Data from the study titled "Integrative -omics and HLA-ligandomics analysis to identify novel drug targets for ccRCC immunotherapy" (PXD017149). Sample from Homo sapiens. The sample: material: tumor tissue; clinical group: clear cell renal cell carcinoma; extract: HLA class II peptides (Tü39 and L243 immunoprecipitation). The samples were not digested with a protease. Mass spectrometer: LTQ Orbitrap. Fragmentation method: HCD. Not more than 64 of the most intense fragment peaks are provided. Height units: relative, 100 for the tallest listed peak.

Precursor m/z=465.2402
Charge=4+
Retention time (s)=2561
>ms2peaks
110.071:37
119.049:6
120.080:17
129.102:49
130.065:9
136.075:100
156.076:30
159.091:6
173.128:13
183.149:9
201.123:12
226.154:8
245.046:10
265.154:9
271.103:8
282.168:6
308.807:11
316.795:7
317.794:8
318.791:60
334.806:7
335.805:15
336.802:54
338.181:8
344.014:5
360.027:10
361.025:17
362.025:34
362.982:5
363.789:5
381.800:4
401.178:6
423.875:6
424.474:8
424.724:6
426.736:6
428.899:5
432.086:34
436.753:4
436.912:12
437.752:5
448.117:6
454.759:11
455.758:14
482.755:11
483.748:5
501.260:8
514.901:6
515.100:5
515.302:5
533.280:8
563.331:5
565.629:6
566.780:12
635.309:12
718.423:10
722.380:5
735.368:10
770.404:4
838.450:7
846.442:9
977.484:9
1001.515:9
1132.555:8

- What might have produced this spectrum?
  #1 YPKSLHMYANRLLDH [very strong, 99%]

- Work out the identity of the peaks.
    110.071 Imm-H
  136.075 Imm-Y
  156.076 y1
  271.103 y2
  338.181 int. SLH
  423.875 y10+++
  424.474 y14++++
  424.724 y14++++ isotope
  501.260 y8++
  533.280 y13+++
  563.331 int. PKSLH
  565.629 y14+++
  566.780 y9++
  635.309 y10++
  735.368 y12++
  838.450 y7
  1001.515 y8
  1132.555 y9